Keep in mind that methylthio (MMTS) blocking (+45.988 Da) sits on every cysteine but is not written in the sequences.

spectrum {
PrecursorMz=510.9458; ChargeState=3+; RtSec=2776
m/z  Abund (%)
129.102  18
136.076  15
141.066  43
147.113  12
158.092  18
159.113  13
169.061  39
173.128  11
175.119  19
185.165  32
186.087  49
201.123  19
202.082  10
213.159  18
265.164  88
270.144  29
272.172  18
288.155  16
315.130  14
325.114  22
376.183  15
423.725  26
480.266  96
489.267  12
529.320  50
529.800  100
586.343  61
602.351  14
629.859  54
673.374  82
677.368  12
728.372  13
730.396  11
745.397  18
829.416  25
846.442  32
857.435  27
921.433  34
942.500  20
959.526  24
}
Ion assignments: 175.119: y1, 272.172: y2, 529.320: y4, 265.164: y4^2+, 745.397: y6, 846.442: y7, 423.725: y7^2+, 959.526: y8, 480.266: y8^2+, 529.800: y9^2+, 586.343: y10^2+, 629.859: y11^2+, 673.374: y12^2+, 730.396: y13^2+, 186.087: b2, 728.372: y6-NH3, 829.416: y7-NH3, 942.500: y8-NH3, 169.061: b2-NH3, 158.092: a2, 173.128: int(SL-CO), 185.165: int(LV-CO), 201.123: int(SL), 202.082: int(NS), 213.159: int(LV), 270.144: int(SSL-H2O), 288.155: int(SSL)
Peptide: ANSSLVLTTDTRPR, 0.99
Mods: none
Elemental formula: C63H111N21O23
Calculated monoisotopic mass: 1529.8162 Da
Error: -0.4 ppm
Explained intensity: 79%
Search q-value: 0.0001
Protein's organism: Marchantia polymorpha
Residues whose order the peaks leave open: T9-D10, T11-R12

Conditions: The sample comes from Marchantia polymorpha. Digestion protease: trypsin. Instrument: Orbitrap Exploris 480, HCD.